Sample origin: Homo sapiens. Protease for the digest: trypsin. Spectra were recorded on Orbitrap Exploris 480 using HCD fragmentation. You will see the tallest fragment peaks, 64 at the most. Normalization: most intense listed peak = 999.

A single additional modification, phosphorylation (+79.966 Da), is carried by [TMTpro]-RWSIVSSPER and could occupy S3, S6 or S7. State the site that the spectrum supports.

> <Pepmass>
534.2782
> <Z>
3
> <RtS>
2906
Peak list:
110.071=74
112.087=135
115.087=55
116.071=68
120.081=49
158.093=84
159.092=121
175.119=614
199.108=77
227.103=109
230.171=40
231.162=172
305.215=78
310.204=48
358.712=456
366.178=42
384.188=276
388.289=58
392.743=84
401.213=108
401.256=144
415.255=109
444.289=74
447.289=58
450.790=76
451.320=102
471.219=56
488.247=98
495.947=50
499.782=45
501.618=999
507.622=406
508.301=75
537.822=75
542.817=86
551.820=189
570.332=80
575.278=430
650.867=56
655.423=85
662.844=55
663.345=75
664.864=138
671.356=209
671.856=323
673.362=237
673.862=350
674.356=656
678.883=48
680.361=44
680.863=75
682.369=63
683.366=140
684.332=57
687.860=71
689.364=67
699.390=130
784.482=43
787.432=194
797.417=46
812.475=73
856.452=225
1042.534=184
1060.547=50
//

The site turns out to be S3: [TMTpro]-RWS[Phospho]IVSSPER. Ion evidence (y(5)+ at 575.278 and y(7)+ at 787.432) fits S3, not S6. The assignment to S3 agrees with y(4)+ at 488.247, y(5)+ at 575.278 and y(7)+ at 787.432, while the assignment to S7 does not.

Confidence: high
Peak identities:
* 175.119 = y(1)+ +R
* 401.213 = y(3)+ +PE
* 488.247 = y(4)+ +S
* 575.278 = y(5)+ +S
* 787.432 = y(7)+ +IV
* 231.162 = b(1)++ +[TMTpro]-R
* 158.093 = y(1)-NH3+
* 384.188 = y(3)-NH3+
* 471.219 = y(4)-NH3+
* 856.452 = y(8)-H3PO4+
* 1042.534 = y(9)-H3PO4+
* 358.712 = b(3)-H3PO4++
* 415.255 = b(4)-H3PO4++
* 508.301 = b(6)-H3PO4++
* 551.820 = b(7)-H3PO4++
* 664.864 = b(9)-H3PO4++
* 501.618 = precursor-H3PO4+++
* 199.108 = int PE-CO
* 227.103 = int PE
* 112.087 = imm. R-NH3
* 159.092 = imm. W
* 305.215 = tag ion